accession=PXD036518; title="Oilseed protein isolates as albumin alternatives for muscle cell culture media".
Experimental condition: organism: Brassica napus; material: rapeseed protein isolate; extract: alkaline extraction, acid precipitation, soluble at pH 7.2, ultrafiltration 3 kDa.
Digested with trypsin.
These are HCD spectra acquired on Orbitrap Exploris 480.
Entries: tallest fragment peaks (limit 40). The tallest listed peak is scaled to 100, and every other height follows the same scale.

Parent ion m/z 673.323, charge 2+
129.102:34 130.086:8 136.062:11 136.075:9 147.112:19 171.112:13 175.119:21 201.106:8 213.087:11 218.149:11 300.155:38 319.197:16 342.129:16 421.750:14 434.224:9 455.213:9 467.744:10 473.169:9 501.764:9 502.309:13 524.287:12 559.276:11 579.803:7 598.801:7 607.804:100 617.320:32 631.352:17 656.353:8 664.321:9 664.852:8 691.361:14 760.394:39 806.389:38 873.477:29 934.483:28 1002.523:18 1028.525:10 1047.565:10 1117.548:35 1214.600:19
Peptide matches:
1) MPDELEEAKQR | high, 99%
Elemental formula: C55H92N16O21S | Matched intensity: 52% | Backbone bonds with an ion: 8 of 10 | Order taken from the database: A8-Q10
Assigned peaks:
175.119 → y1
201.106 → a2
213.087 → int. PD
342.129 → int. PDE
455.213 → int. PDEL
473.169 → b4
501.764 → y8^2
502.309 → y4
559.276 → y9^2
598.801 → y10-H2O^2
607.804 → y10^2
631.352 → y5
664.321 → parent-H2O^2
760.394 → y6
873.477 → y7
1002.523 → y8
1117.548 → y9
1214.600 → y10
Likely co-fragmented peptide: IGELKDSAVDTAK/2 at m/z 673.86, with y1 147.112, b2 171.112, y2 218.149, b3 300.155, y3 319.197, y4 434.224, y7 691.361, y8 806.389, y9 934.483, b10 1028.525, y10 1047.565